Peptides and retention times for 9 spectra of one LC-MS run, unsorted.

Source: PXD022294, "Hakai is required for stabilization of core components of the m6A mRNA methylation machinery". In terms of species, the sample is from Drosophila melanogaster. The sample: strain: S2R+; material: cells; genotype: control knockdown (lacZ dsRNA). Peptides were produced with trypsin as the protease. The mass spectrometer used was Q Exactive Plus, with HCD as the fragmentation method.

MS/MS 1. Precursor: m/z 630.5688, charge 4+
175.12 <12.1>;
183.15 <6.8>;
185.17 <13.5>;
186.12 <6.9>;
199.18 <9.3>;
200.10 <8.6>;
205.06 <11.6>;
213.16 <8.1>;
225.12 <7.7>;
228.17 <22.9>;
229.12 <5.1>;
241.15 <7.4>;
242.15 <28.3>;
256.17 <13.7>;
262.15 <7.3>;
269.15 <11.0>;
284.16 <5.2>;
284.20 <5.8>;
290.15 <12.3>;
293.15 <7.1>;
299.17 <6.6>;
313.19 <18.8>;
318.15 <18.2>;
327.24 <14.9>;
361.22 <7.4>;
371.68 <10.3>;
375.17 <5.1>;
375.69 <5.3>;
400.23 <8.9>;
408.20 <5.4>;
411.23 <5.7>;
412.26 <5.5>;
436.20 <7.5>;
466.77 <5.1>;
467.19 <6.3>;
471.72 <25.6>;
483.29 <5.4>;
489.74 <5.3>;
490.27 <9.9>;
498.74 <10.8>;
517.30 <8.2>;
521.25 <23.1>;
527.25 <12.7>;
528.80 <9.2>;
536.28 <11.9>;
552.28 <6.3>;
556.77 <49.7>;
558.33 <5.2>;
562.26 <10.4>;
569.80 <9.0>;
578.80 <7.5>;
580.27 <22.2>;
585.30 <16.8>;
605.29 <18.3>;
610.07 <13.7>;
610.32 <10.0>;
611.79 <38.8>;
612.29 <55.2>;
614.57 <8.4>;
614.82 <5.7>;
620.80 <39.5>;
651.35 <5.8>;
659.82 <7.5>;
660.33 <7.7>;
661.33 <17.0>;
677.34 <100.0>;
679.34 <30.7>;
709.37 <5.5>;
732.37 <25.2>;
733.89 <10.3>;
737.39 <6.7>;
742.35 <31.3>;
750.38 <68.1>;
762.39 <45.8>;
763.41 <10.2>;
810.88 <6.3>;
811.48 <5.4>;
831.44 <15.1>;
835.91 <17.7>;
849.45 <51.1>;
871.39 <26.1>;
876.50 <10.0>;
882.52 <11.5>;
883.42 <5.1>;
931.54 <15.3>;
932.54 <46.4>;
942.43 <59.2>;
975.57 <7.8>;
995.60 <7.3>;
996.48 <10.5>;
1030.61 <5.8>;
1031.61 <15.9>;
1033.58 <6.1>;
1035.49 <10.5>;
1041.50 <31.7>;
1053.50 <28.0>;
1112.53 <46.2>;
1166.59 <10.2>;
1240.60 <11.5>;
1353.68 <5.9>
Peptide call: EAEHLVAVM[+15.9949]GIIQAVAEHDEVSR
P(correct): 99%
Explained peaks:
  175.12 y1
  185.17 internal LV-CO
  200.10 internal QA
  205.06 internal M[+15.9949]G
  213.16 internal LV
  229.12 internal EV
  242.15 internal IQ
  262.15 y2
  284.20 internal LVA
  299.17 internal QAV
  313.19 internal IQA
  318.15 internal AVM[+15.9949]
  361.22 y3
  371.68 y6^2
  375.17 internal AVM[+15.9949]G
  375.69 b7^2
  412.26 internal GIIQ
  436.20 y7^2
  467.19 b4
  471.72 y8^2
  489.74 b9-H2O^2
  490.27 y4
  498.74 b9^2
  521.25 y9^2
  527.25 b10^2
  552.28 a5
  556.77 y10^2
  562.26 b5-H2O
  580.27 b5
  605.29 y5
  611.79 y11-H2O^2
  612.29 y11-NH3^2
  614.57 p-CH4SO^4
  614.82 p-CH4SO^4+i
  620.80 y11^2
  651.35 a6
  661.33 b6-H2O
  677.34 y12^2
  679.34 b6
  732.37 b7-H2O
  733.89 y13^2
  742.35 y6
  750.38 b7
  762.39 y14^2
  831.44 b8-H2O
  835.91 y15^2
  849.45 b8
  871.39 y7
  942.43 y8
  996.48 b9
  1035.49 b10-H2O
  1041.50 y9
  1053.50 b10
  1112.53 y10
  1166.59 b11
  1240.60 y11
  1353.68 y12
Recorded at 190.4 min

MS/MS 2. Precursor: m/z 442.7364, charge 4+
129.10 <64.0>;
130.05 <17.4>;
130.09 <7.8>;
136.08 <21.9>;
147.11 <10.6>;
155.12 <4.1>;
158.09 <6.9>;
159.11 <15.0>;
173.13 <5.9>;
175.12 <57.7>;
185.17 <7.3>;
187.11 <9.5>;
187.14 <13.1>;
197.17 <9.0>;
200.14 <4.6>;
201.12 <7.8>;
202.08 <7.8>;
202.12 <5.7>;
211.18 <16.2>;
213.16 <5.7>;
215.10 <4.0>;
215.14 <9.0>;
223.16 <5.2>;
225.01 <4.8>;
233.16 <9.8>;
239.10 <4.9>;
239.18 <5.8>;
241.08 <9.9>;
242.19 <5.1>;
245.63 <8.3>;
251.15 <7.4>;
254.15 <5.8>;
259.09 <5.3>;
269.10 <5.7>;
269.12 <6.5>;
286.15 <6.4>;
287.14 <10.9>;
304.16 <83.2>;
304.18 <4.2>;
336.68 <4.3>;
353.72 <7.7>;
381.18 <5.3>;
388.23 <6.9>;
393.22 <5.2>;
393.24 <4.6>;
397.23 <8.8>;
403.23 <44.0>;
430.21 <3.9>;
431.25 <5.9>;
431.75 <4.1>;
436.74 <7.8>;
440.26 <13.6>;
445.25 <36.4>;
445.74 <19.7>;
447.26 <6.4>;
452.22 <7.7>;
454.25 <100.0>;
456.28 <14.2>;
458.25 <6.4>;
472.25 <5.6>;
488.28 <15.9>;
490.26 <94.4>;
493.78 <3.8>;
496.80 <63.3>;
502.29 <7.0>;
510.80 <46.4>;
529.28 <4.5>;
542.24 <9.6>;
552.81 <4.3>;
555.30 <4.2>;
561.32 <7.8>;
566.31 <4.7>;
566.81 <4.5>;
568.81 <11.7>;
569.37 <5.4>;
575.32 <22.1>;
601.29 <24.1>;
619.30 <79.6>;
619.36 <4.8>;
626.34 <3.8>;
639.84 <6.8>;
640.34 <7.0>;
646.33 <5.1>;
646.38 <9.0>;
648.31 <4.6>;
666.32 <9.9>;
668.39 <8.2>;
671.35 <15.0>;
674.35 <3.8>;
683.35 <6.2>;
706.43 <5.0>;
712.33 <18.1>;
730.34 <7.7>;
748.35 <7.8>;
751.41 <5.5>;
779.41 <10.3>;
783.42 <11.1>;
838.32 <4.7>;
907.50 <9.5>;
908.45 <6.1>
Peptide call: KIVDLHSNIEESVER
P(correct): 99%
Explained peaks:
  158.09 y1-NH3
  159.11 internal SV-CO
  175.12 y1
  185.17 internal IV-CO
  187.11 internal SV
  202.08 internal SN
  202.12 y3^2
  213.16 internal IV
  215.10 internal VD
  223.16 internal LH-CO
  241.08 internal EE-H2O
  242.19 b2
  245.63 y4^2
  251.15 internal LH
  259.09 internal EE
  286.15 y2-H2O
  287.14 y2-NH3
  304.16 y2
  353.72 b6^2
  388.23 b7-H2O^2
  397.23 b7^2
  403.23 y3
  445.25 b8-H2O^2
  445.74 b8-NH3^2
  452.22 internal LHSN
  454.25 b8^2
  456.28 b4
  472.25 y4-H2O
  490.26 y4
  502.29 b9-NH3^2
  510.80 b9^2
  566.31 b10-H2O^2
  566.81 b10-NH3^2
  569.37 b5
  575.32 b10^2
  601.29 y5-H2O
  619.30 y5
  639.84 b11^2
  640.34 b11^2+i
  648.31 y11-NH3^2
  674.35 b12-H2O^2
  683.35 b12^2
  706.43 b6
  730.34 y6-H2O
  748.35 y6
  907.50 b8
Recorded at 98.0 min

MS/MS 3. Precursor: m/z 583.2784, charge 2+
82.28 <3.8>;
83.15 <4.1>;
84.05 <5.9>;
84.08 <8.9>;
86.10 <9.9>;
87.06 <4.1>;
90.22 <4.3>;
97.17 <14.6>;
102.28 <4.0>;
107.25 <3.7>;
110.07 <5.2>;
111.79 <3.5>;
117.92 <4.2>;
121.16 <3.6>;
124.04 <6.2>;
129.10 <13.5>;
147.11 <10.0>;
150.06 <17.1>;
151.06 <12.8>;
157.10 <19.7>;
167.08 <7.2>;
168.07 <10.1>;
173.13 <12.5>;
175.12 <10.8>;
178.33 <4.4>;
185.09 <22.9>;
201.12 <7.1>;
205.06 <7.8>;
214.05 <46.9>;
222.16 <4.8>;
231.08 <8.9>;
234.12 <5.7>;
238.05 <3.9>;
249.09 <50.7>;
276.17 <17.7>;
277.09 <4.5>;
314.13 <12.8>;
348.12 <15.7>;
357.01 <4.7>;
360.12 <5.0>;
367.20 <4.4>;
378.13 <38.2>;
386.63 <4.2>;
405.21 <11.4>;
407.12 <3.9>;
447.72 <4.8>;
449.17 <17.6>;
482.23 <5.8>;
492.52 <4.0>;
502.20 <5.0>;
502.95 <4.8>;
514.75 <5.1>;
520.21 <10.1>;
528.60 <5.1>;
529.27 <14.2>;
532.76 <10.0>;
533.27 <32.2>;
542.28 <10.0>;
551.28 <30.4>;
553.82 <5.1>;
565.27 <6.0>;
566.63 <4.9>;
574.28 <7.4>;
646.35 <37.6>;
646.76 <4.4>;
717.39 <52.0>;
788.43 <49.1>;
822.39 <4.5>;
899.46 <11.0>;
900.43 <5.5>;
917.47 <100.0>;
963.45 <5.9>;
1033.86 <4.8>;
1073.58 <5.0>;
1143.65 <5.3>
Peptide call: TM[+15.9949]EAAIQETR
P(correct): 99%
Explained peaks:
  84.05 Imm-E-H2O
  86.10 Imm-L/I
  175.12 y1
  185.09 b2-CH4SO
  231.08 b2-H2O
  249.09 b2
  276.17 y2
  277.09 internal M[+15.9949]E
  314.13 b3-CH4SO
  348.12 internal M[+15.9949]EA
  360.12 b3-H2O
  378.13 b3
  405.21 y3
  449.17 b4
  502.20 b5-H2O
  520.21 b5
  532.76 y9^2
  533.27 y4
  551.28 p-CH4SO^2
  646.35 y5
  717.39 y6
  788.43 y7
  899.46 y8-H2O
  917.47 y8
Recorded at 38.6 min

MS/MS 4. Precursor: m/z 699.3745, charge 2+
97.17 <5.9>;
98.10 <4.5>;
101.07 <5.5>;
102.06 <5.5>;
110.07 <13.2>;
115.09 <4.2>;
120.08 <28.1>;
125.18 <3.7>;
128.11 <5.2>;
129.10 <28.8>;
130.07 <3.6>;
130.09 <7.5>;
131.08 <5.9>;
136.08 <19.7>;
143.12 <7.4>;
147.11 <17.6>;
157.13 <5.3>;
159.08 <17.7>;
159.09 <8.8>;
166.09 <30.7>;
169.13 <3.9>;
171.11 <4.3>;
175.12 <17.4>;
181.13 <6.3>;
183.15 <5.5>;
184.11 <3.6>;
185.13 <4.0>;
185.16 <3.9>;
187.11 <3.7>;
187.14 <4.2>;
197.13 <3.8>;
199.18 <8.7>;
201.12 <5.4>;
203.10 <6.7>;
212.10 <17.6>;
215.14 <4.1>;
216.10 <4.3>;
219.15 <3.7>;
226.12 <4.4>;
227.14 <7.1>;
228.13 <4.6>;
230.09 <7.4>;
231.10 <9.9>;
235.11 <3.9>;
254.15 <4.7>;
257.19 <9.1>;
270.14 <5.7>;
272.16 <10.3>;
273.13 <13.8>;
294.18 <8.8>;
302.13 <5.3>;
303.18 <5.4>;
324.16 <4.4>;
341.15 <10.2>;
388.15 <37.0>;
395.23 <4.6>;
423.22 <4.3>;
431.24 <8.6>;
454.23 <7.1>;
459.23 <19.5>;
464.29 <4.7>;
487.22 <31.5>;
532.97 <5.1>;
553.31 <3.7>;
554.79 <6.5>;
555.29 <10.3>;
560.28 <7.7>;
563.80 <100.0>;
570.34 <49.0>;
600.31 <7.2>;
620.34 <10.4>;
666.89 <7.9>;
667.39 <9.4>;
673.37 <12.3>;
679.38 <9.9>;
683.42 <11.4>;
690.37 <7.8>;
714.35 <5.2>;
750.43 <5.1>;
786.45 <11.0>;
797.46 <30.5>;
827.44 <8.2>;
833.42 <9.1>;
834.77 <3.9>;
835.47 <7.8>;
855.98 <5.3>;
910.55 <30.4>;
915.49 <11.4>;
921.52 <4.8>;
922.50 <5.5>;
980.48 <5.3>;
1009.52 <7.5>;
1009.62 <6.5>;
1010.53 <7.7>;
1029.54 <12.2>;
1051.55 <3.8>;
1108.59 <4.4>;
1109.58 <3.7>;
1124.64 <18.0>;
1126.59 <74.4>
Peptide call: SAIPNEILEHFK
P(correct): 99%
Explained peaks:
  102.06 Imm-E
  110.07 Imm-H
  120.08 Imm-F
  129.10 y1-H2O
  130.09 y1-NH3
  131.08 a2
  147.11 y1
  159.08 b2
  254.15 b3-H2O
  272.16 b3
  294.18 y2
  341.15 internal PNE
  431.24 y3
  454.23 internal IPNE
  554.79 y9-H2O^2
  555.29 y9-NH3^2
  560.28 y4
  563.80 y9^2
  620.34 y10^2
  673.37 y5
  690.37 p-H2O^2
  786.45 y6
  915.49 y7
  1029.54 y8
  1108.59 y9-H2O
  1126.59 y9
Recorded at 156.9 min

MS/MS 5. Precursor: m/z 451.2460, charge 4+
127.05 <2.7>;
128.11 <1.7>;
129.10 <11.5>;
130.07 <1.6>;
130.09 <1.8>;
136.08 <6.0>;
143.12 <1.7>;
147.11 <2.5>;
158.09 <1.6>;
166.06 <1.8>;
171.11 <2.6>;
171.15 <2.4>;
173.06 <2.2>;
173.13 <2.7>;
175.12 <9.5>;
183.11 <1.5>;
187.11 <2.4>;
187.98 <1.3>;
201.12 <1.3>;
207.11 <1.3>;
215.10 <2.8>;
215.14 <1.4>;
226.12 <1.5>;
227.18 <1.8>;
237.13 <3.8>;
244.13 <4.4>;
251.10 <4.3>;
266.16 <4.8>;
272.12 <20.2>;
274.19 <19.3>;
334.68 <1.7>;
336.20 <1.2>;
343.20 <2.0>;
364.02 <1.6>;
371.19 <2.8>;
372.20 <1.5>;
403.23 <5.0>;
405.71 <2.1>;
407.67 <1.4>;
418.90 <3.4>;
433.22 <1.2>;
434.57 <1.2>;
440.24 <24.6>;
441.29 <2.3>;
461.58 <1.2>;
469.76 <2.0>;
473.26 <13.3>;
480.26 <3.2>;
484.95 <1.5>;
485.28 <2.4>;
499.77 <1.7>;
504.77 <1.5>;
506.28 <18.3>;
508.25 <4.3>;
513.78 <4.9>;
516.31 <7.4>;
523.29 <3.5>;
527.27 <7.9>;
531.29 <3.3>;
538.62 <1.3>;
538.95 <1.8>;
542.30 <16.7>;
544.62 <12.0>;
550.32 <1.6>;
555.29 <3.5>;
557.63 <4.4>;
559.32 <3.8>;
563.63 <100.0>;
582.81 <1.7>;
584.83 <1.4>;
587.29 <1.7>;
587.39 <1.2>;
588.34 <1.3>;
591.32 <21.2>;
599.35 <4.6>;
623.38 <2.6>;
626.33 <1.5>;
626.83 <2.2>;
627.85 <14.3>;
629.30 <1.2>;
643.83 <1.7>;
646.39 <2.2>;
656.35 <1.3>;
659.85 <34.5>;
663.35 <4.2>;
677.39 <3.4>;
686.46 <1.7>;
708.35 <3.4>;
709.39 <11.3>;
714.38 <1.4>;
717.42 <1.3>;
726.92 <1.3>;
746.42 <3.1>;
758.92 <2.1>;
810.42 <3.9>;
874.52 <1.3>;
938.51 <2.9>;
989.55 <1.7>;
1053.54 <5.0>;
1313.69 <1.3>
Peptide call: IGDVVHKDKFM[+15.9949]IEVR
P(correct): 99%
Explained peaks:
  143.12 a2
  158.09 y1-NH3
  171.11 b2
  173.06 internal GD
  175.12 y1
  187.11 internal DV-CO
  215.10 internal DV
  237.13 internal VH
  244.13 internal KD
  266.16 internal HK
  272.12 internal GDV
  274.19 y2
  336.20 internal VVH
  371.19 internal GDVV
  403.23 y3
  405.71 y6^2
  440.24 y10^3
  469.76 y7^2
  473.26 y11^3
  480.26 internal VHKD
  506.28 y12^3
  516.31 y4
  527.27 y8^2
  544.62 y13^3
  559.32 y9-CH4SO^2
  563.63 y14^3
  582.81 y9-NH3^2
  591.32 y9^2
  599.35 y5-CH4SO
  627.85 y10-CH4SO^2
  643.83 b11^2
  659.85 y10^2
  663.35 y5
  677.39 y11-CH4SO^2
  709.39 y11^2
  726.92 y12-CH4SO^2
  746.42 y6-CH4SO
  758.92 y12^2
  810.42 y6
  874.52 y7-CH4SO
  938.51 y7
  989.55 y8-CH4SO
  1053.54 y8
Recorded at 95.4 min

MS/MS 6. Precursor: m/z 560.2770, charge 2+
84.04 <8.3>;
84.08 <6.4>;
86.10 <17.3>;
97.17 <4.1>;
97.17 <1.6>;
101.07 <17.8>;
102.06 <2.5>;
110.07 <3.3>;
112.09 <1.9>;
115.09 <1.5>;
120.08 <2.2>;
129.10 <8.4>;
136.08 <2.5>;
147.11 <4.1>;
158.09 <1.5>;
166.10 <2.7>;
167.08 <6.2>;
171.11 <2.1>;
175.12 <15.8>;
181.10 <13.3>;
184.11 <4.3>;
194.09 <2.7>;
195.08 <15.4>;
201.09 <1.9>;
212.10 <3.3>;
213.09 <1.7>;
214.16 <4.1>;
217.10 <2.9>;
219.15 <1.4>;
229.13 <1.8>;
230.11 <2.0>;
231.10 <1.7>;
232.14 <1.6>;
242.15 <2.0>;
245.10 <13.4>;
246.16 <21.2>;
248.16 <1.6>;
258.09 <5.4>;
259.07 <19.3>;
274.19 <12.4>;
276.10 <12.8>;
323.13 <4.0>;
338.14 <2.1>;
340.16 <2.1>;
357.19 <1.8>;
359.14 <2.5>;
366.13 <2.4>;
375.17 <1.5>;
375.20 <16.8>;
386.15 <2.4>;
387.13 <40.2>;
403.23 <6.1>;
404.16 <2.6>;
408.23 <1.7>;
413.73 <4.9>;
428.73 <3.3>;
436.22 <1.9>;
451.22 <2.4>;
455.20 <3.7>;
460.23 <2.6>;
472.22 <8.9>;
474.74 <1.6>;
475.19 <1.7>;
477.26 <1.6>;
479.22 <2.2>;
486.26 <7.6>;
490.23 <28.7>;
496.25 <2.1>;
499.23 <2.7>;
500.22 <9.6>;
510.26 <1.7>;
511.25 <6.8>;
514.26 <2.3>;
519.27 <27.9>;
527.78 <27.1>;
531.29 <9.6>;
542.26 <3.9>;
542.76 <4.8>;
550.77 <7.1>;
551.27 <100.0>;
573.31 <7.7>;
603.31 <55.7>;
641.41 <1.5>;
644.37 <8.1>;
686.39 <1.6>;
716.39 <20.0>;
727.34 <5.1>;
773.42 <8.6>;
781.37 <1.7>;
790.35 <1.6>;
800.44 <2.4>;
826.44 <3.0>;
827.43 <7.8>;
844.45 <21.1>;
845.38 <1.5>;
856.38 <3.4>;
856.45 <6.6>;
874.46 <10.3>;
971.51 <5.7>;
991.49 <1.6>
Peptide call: QM[+15.9949]QILDEAR
P(correct): 99%
Explained peaks:
  84.04 Imm-E-H2O
  86.10 Imm-L/I
  101.07 a1
  102.06 Imm-E
  112.09 Imm-R-NH3
  158.09 y1-NH3
  175.12 y1
  201.09 internal EA
  212.10 b2-CH4SO
  214.16 internal QI-CO
  229.13 y2-NH3
  242.15 internal QI
  246.16 y2
  258.09 b2-H2O
  259.07 b2-NH3
  276.10 b2
  340.16 b3-CH4SO
  357.19 y3-H2O
  375.20 y3
  386.15 b3-H2O
  387.13 b3-NH3
  404.16 b3
  413.73 y7-H2O^2
  490.23 y4
  496.25 y8^2
  499.23 b4-H2O
  500.22 b4-NH3
  551.27 p-H2O^2
  603.31 y5
  716.39 y6
  727.34 b6-H2O
  826.44 y7-H2O
  827.43 y7-NH3
  844.45 y7
  856.38 b7-H2O
  991.49 y8
Recorded at 63.4 min

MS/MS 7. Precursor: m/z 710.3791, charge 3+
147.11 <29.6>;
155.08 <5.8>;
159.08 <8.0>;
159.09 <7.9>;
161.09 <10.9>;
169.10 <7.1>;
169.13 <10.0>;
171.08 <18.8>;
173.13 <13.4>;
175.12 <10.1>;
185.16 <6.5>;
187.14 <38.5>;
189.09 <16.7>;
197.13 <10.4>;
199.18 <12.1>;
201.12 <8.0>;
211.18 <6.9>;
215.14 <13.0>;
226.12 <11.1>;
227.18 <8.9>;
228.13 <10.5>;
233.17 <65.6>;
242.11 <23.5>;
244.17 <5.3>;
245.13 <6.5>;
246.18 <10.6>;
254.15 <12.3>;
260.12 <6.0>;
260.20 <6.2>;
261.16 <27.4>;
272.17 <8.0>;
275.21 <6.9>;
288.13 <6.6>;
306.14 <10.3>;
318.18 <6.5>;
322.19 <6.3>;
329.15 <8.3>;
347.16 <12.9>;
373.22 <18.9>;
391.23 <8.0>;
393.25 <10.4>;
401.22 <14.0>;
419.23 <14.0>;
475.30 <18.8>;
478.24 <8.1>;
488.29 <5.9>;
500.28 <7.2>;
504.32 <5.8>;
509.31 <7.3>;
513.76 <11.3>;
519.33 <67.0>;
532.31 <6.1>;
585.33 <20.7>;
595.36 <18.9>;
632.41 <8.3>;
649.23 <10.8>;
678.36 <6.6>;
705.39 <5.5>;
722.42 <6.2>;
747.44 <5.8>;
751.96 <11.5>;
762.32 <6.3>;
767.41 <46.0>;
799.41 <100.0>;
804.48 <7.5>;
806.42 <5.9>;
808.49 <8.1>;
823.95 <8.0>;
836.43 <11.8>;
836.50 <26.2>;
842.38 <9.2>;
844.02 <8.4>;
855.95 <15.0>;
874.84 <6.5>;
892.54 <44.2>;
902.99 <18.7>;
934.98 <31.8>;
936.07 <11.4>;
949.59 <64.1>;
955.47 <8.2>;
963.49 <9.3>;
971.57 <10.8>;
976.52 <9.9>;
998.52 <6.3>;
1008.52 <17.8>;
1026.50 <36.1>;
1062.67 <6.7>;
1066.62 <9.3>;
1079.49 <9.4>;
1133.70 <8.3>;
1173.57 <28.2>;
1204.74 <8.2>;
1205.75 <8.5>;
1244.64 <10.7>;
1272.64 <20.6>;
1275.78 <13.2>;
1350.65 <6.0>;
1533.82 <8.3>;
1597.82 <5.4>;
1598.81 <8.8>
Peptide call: IFGTLPQM[+15.9949]M[+15.9949]EIGFIPFKK
P(correct): 99%
Explained peaks:
  147.11 y1
  233.17 a2
  261.16 b2
  275.21 y2
  288.13 internal FGT-H2O
  306.14 internal FGT
  318.18 b3
  373.22 internal PFK
  391.23 a4
  401.22 b4-H2O
  419.23 b4
  475.30 y8^2
  504.32 a5
  519.33 y4
  532.31 b5
  632.41 y5
  649.23 internal PQM[+15.9949]M[+15.9949]E
  762.32 internal PQM[+15.9949]M[+15.9949]EI
  767.41 y13-CH4SO^2
  799.41 y13^2
  823.95 y14-CH4SO^2
  836.50 y7
  855.95 y14^2
  902.99 y16-CH4SO^2
  934.98 y16^2
  949.59 y8
  976.52 y17-CH4SO^2
  1008.52 y17^2
  1350.65 b12
  1533.82 y13-CH4SO
  1597.82 y13
  1598.81 y13+i
Recorded at 188.4 min

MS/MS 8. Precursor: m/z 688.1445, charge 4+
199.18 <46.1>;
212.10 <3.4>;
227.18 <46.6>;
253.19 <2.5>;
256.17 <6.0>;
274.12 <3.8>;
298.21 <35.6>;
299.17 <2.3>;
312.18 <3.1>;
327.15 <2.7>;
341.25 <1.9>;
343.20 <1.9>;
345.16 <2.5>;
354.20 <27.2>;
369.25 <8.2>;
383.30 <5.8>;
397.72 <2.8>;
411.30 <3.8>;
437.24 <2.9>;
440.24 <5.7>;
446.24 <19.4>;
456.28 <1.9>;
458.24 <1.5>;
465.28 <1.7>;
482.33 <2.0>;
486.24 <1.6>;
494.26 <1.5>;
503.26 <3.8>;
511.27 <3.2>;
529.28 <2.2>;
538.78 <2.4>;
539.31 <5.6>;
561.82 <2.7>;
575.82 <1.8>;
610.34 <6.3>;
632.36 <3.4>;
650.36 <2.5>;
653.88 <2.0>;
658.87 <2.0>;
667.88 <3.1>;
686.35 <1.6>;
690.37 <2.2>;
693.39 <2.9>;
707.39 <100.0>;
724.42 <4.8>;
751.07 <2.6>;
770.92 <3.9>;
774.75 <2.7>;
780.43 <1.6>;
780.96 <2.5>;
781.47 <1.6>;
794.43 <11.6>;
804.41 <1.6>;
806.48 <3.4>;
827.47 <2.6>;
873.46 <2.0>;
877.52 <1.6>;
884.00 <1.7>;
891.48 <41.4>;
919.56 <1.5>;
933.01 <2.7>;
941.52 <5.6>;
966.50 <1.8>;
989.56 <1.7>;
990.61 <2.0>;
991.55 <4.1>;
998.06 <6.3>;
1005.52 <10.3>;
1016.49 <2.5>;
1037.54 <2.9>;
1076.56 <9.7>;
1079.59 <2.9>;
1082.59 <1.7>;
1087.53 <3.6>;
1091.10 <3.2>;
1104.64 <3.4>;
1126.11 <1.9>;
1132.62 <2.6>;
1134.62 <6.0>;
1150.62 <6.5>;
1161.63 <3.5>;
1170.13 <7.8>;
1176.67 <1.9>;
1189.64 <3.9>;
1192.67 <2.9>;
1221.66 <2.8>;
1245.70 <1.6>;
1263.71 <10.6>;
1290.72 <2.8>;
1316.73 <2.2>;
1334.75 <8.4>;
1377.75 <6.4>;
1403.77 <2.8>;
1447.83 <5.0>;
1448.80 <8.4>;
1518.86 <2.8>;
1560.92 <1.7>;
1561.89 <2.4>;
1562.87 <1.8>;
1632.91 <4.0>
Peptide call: ILAIASWLDILHTLIANPSPAVQHR
P(correct): 99%
Explained peaks:
  199.18 a2
  212.10 internal NP
  227.18 b2
  256.17 internal AIA
  274.12 internal SW
  298.21 b3
  299.17 internal IAN
  312.18 y2
  327.15 internal ASW-H2O
  343.20 internal AIAS
  345.16 internal ASW
  354.20 y6^2
  369.25 internal LAIA
  383.30 a4
  397.72 y7^2
  411.30 b4
  437.24 y8-H2O^2
  440.24 y3
  446.24 y8^2
  458.24 internal IASW
  465.28 internal ILHT
  482.33 b5
  494.26 y9-H2O^2
  503.26 y9^2
  538.78 y10^2
  539.31 y4
  610.34 y5
  690.37 y6-NH3
  707.39 y6
  724.42 b13^2
  770.92 y14^2
  780.43 y21^3
  780.96 b14^2
  794.43 y7
  827.47 y15^2
  873.46 y8-H2O
  884.00 y16^2
  891.48 y8
  933.01 y17-NH3^2
  941.52 y17^2
  998.06 y18^2
  1005.52 y9
  1076.56 y10
  1082.59 y19-NH3^2
  1091.10 y19^2
  1126.11 y20-NH3^2
  1134.62 y20^2
  1161.63 y21-NH3^2
  1170.13 y21^2
  1189.64 y11
  1403.77 y13
  1447.83 b13
  1560.92 b14
Recorded at 217.5 min

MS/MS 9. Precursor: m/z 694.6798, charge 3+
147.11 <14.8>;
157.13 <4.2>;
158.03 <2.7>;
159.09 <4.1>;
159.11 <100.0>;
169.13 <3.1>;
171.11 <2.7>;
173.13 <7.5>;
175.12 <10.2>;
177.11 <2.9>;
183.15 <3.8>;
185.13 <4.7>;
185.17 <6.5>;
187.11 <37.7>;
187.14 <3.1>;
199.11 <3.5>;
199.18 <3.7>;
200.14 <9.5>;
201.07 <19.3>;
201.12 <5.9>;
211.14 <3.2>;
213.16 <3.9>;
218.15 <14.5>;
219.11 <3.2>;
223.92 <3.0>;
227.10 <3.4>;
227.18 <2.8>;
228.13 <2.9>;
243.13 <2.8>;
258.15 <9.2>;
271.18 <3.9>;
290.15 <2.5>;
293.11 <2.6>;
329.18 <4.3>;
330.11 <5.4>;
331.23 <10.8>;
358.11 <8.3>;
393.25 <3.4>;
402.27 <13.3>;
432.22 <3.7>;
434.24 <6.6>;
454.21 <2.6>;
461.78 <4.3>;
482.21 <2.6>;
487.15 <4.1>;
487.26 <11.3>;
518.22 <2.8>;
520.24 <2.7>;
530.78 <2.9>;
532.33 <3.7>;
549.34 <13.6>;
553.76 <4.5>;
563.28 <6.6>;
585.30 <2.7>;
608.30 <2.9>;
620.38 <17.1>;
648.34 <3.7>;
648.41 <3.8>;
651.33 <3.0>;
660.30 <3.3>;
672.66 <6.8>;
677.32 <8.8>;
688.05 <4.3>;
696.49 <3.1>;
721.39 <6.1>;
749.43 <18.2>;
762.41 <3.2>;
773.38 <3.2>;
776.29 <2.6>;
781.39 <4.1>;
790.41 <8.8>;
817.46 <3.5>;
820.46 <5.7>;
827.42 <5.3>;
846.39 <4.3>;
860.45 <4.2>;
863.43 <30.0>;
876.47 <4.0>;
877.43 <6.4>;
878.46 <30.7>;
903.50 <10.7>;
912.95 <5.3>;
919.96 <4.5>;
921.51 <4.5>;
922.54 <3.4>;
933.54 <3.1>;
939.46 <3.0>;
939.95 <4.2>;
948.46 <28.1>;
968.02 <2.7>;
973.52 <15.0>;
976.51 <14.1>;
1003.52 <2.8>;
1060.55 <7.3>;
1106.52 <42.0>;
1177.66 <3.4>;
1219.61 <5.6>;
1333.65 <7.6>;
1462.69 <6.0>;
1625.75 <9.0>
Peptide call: SVAAKYENIC[+125.0477]EEAFALAK
P(correct): 99%
Explained peaks:
  147.11 y1
  157.13 internal AL-CO
  159.11 a2
  171.11 internal VA
  185.13 internal AL
  187.11 b2
  200.14 y2-H2O
  201.12 y2-NH3
  218.15 y2
  219.11 internal AF
  228.13 internal NI
  258.15 b3
  271.18 internal AAK
  290.15 internal AFA
  293.11 internal YE
  329.18 b4
  330.11 internal C[+125.0477]E-CO
  331.23 y3
  358.11 internal C[+125.0477]E
  402.27 y4
  432.22 b8^2
  434.24 internal AAKY
  487.15 internal C[+125.0477]EE
  520.24 internal YENI
  549.34 y5
  553.76 y9^2
  620.38 y6
  749.43 y7
  846.39 b8-NH3
  860.45 y8-H2O
  863.43 b8
  877.43 y14^2
  878.46 y8
  912.95 y15^2
  939.46 y16-H2O^2
  939.95 y16-NH3^2
  948.46 y16^2
  976.51 b9
  1106.52 y9
  1219.61 y10
  1333.65 y11
  1462.69 y12
  1625.75 y13
Recorded at 200.3 min